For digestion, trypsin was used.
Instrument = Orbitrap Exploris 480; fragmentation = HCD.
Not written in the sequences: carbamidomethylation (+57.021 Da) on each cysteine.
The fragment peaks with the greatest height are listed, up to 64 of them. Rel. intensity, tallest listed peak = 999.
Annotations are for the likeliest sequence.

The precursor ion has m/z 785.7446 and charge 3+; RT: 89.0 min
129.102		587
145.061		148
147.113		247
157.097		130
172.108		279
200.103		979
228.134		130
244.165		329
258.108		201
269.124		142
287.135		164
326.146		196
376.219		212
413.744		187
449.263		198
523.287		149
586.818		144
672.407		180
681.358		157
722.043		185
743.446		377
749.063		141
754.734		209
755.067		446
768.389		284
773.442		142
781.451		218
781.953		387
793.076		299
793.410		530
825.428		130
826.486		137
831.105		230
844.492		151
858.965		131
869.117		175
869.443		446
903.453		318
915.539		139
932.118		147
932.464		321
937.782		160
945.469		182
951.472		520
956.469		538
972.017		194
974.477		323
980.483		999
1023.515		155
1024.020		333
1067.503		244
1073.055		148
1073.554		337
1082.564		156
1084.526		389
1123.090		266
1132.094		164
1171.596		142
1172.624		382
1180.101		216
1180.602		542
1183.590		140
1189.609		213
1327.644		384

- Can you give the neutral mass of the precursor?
  Evaluating 3 × (m/z − 1.00728) gives 2354.212 Da.

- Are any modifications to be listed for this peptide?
  No modifications to list.

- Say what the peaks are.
  * 147.113 = y1 +K
* 376.219 = y3 +TQ
* 523.287 = y4 +F
* 681.358 = y6 +SA
* 768.389 = y7 +S
* 869.443 = y8 +T
* 956.469 = y9 +S
* 1084.526 = y10 +Q
* 1183.590 = y11 +V
* 672.407 = b7
* 743.446 = b8 +A
* 844.492 = b9 +T
* 1172.624 = b12 +AQE
* 129.102 = y1-18
* 1067.503 = y10-17
* 826.486 = b9-18

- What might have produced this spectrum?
  1. PLGPPPLATAQEVQSTSSAFTQK, probability 0.99